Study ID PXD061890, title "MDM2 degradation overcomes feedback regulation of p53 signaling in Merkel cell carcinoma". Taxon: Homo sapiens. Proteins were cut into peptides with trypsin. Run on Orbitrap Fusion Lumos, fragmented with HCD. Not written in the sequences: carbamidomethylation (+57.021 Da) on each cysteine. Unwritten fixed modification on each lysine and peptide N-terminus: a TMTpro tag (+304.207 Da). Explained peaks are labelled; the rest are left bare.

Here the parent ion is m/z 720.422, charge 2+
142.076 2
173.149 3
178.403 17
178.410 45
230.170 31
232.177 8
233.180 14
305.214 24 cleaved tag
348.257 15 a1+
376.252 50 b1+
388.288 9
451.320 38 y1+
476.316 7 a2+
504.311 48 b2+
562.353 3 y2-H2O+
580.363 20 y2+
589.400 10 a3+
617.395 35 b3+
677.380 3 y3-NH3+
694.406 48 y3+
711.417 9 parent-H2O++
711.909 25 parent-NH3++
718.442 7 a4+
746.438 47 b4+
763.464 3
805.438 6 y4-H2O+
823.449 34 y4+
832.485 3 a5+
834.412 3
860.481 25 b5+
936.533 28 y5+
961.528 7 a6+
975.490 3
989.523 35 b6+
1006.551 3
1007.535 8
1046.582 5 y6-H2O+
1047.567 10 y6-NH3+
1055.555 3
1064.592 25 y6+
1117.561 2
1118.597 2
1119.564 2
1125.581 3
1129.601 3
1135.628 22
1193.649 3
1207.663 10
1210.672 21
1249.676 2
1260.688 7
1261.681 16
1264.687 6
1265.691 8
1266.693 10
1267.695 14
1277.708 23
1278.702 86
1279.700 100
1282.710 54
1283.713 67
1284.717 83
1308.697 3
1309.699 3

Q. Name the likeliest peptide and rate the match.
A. AQLENEK
Confidence: very high
Lower-ranked matches: none

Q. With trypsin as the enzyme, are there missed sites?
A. No missed cleavages.

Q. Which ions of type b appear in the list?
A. b1, b2, b3, b4, b5 and b6.

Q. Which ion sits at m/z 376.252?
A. The ion observed at m/z 376.252 is b1+. It represents the first residue (A), charge 1+.

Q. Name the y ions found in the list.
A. y1, y2, y3, y4, y5 and y6.